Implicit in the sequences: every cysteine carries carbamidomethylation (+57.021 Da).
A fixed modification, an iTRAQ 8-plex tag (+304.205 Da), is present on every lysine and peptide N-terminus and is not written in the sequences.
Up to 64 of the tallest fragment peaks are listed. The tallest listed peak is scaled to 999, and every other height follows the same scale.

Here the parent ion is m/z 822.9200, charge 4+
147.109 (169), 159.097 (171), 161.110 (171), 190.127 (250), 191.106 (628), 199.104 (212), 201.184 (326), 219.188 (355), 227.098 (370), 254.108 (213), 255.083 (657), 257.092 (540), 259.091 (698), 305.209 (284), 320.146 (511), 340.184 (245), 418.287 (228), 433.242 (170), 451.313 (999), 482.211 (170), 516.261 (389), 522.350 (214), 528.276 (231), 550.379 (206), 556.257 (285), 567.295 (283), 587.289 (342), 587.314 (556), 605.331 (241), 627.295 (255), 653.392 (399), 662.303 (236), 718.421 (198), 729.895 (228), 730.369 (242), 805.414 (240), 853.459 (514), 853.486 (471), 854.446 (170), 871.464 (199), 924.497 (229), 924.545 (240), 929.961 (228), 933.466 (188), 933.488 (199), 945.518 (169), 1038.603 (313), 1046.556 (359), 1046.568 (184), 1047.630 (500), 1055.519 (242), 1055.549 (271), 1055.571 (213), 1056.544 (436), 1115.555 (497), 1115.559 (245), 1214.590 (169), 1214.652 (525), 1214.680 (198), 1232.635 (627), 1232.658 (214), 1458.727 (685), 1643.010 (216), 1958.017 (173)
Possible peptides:
#1 AYHEQLSVPEITN(deam)AVFEPSSMMAK | tentative
#2 AYHEQLSVPEITNAVFEPSSMMAK as its M+1 isotope | speculative
The extra dalton could be deamidation or an isotope peak.
Measured neutral mass: 3287.651 Da
Annotation, assuming the first: y1+ +K (451.313) | y2+ +A (522.350) | y3+ +M (653.392) | y5+ +SM (871.464) | y7+ +PS (1055.549) | y7++ (528.276) | b4+ (805.414) | b5+ +Q (933.466) | b6+ +L (1046.556) | b7++ +S (567.295) | b8+ +V (1232.658) | b10+ +PE (1458.727) | b14++ (929.961) | b15+ +V (1958.017) | y5-H2O+ (853.459) | y5-NH3+ (854.446) | b7-H2O+ (1115.559) | b8-H2O+ (1214.652) | internal PEI (340.184) | internal PEITN(deam) (556.257) | internal PEITN(deam)A (627.295) | tag ion (305.209)

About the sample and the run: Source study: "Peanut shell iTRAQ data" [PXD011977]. This sample is of Arachis hypogaea origin. The sample: run type: fraction series; material: shell; extract: high-pH reversed-phase peptide fraction; itraq channels: mixed treatment conditions. Proteins were cut into peptides with trypsin. The instrument used was TripleTOF 5600.